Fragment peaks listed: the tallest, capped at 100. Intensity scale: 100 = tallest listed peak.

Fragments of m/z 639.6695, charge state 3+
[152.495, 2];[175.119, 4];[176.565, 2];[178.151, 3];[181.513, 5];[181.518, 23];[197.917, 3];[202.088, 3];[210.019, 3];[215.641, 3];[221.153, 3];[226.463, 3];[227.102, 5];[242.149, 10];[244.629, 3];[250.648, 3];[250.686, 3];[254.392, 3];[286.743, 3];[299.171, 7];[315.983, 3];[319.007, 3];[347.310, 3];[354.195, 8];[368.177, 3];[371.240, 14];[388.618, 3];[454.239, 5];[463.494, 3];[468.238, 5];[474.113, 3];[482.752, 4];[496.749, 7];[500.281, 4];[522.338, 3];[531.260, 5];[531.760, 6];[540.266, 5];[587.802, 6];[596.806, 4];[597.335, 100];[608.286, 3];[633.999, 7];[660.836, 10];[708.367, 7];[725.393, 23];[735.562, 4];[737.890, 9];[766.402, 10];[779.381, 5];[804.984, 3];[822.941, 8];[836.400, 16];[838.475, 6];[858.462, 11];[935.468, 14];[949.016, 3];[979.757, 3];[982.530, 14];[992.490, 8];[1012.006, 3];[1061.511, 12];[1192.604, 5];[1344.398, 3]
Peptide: AGNGHGALTGVGSLQPEPVR
Reliability: 0.99
Mods: none
Bonds covered: 10 of 19
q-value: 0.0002
Stretches of unproven order: A1-T9, P18-V19
Fragment annotation:
- 175.119: y1
- 371.240: y3
- 500.281: y4
- 250.648: y4^2
- 597.335: y5
- 299.171: y5^2
- 725.393: y6
- 838.475: y7
- 982.530: y9
- 779.381: b9
- 836.400: b10
- 935.468: b11
- 468.238: b11^2
- 992.490: b12
- 496.749: b12^2
- 540.266: b13^2
- 1192.604: b14
- 596.806: b14^2
- 660.836: b15^2
- 708.367: y6-NH3
- 354.195: y6-H2O^2
- 1061.511: b13-H2O
- 531.260: b13-H2O^2
- 587.802: b14-H2O^2
- 633.999: precursor-NH3^3
- 227.102: int(PE)
- 242.149: int(LQ)
- 531.760: b13-H2O^2+i

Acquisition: The sample was obtained from Chlamydomonas reinhardtii. Sample details: strain: CC-4422 (dhc1b-3, mt+); genotype: dhc1b-3 temperature-sensitive dynein-2 heavy chain mutant; material: cilia; treatment: 34 °C for 10 hours, in situ DSSO cross-linking; medium: Tris-acetate-phosphate (TAP); extract: DSSO cross-linked peptides, size exclusion chromatography fraction; fraction: SEC C4. For digestion, trypsin was used. The measurements were made on Orbitrap Eclipse.